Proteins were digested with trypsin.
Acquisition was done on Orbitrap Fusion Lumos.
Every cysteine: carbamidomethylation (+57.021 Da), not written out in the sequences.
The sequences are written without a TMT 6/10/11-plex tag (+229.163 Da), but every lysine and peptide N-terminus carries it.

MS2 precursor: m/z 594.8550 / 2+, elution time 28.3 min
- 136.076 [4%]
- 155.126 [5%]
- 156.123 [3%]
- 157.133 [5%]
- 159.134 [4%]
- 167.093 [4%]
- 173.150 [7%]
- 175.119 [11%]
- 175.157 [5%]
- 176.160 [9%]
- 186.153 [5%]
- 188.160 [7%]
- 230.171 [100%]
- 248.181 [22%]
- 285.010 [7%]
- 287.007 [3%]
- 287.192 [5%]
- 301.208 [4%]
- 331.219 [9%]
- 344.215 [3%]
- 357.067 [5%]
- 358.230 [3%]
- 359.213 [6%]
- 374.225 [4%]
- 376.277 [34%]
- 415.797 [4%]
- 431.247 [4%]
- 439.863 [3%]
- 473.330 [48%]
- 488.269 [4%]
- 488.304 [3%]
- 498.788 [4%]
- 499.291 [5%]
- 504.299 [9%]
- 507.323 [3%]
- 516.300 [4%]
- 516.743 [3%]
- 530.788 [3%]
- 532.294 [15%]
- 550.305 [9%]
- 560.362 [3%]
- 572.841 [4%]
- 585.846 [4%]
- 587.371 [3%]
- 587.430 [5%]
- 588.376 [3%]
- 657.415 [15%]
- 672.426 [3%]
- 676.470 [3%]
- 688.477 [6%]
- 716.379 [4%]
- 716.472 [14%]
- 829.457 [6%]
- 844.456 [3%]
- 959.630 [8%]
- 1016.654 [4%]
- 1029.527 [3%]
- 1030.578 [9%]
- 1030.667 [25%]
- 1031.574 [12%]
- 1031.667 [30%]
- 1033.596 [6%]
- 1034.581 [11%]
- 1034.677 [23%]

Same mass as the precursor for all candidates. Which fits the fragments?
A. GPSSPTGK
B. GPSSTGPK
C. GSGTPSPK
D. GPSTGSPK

The answer is C.

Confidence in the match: very high, 99%
Assignments: 230.171 (tag ion) | 473.330 (y2) | 376.277 (y1) | 657.415 (y4) | 532.294 (b4) | 504.299 (a4) | 287.192 (b1) | 431.247 (b3) | 716.379 (b6) | 585.846 (prec-H2O^2+) | 374.225 (b2) | 560.362 (y3)